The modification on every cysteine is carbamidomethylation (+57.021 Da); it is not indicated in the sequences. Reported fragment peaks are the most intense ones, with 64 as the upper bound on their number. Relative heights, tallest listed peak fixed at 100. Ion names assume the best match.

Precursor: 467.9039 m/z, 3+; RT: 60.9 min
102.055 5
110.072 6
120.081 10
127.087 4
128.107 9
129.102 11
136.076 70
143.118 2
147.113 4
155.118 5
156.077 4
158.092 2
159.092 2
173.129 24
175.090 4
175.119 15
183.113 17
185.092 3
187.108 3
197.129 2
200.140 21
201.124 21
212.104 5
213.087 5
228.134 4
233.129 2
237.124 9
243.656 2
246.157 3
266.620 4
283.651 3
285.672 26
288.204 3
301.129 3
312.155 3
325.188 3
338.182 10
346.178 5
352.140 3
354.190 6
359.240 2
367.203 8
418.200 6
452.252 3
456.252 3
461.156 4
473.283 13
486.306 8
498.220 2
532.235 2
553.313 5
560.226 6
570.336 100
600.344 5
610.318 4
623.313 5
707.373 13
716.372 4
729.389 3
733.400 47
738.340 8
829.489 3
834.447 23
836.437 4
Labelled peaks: 102.06 = Imm-E, 110.07 = Imm-H, 136.08 = Imm-Y, 158.09 = y1-17, 175.12 = y1, 243.66 = y4^2+, 288.20 = y2, 301.13 = b2, 461.16 = b3, 486.31 = y4, 498.22 = b8-18^2+, 532.24 = a4, 560.23 = b4, 600.34 = y5, 729.39 = y6
Rank 1: HYCVIENPTIR (confidence 99%)
PTMs: only the fixed ones
Molecular formula: C61H96N18O18S
Theoretical neutral mass: 1400.6871 Da
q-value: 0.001
Neutral mass: 1400.690 Da
Residues the ladder does not order: H1-Y2, P8-T9

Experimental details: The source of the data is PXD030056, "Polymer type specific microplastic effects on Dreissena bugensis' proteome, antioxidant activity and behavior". Organism(s): Dreissena rostriformis bugensis. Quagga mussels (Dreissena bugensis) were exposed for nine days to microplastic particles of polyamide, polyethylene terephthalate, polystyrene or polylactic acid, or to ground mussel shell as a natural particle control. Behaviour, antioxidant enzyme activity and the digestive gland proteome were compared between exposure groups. The sample: material: digestive gland. Proteins were digested with trypsin. Acquired on Q Exactive HF-X.